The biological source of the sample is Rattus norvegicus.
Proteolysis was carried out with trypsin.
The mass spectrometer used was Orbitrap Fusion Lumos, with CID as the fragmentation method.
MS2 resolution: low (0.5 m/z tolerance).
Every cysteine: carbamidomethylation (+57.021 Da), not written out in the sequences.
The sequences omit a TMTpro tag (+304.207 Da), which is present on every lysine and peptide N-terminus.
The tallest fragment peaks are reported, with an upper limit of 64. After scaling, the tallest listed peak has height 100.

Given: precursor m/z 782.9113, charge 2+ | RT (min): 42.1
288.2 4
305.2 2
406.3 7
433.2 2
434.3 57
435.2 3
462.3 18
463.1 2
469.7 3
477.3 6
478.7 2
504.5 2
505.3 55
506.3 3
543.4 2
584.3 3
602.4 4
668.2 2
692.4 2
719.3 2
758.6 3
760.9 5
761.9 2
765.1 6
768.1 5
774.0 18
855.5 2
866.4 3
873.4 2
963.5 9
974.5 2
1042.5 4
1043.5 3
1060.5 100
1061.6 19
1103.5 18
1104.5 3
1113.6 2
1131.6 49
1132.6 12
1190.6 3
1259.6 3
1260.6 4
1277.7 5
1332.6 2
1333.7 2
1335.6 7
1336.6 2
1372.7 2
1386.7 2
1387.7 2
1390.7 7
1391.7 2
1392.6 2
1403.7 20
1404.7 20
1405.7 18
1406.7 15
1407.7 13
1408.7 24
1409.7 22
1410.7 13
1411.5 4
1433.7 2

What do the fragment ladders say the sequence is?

The precursor, m/z 782.9113 with charge state 2+, has neutral mass 1563.808 Da.

The y-ion series, read from the C-terminus, with a start of 19.018 (water plus a proton):
y2 288.2: +269.2 = a gap consistent with L/I + R
y4 462.3: +174.1 = perhaps S + S
y? 866.4: +404.1 = a stretch that the mass alone does not identify
y? 963.5: +97.1 = P
y? 1060.5: +97.0 = P
y? 1131.6: +71.1 = A
From the end of the y ladder to the whole peptide (MH+): 433.2 = E with the terminal +304.21

Beginning at a proton (1.007), read the b ions from the N-terminus:
b1 434.3: +433.3 = E with the terminal +304.21
b2 505.3: +71.0 = A
b3 602.4: +97.1 = P
b? 873.4: +271.0 = a gap consistent with D + R
b? 974.5: +101.1 = T
b? 1103.5: +129.0 = E
b? 1190.6: +87.1 = S
b? 1277.7: +87.1 = S
b? 1390.7: +113.0 = L/I
End of the b ladder to MH+ - H2O: 156.1 = R

The complement of y 866.4 lies 174.0 from b 873.4: perhaps S + S

Combined: EAPP[gap 174.0]TESSLR. These steps give only the mass of each gap. I and L are not distinguished.

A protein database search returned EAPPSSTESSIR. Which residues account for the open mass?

The gap of 174.0 is SS, calculated 174.064.
The whole peptide comes to 1563.807 Da, against 1563.808 measured.

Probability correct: 99%
Fragment assignments:
288.2  y2
406.3  a1
434.3  b1
435.2  b1 13C
462.3  y4
463.1  y4 13C
477.3  a2
505.3  b2
506.3  b2 13C
584.3  b3-H2O
602.4  b3
758.6  a5
774.0  precursor-H2O 2+
855.5  b6-H2O
866.4  y8
873.4  b6
963.5  y9
974.5  b7
1042.5  y10-H2O
1060.5  y10
1061.6  y10 13C
1103.5  b8
1104.5  b8 13C
1131.6  y11
1132.6  y11 13C
1190.6  b9
1259.6  b10-H2O
1260.6  b10-NH3
1277.7  b10
1372.7  b11-H2O
1390.7  b11
1391.7  b11 13C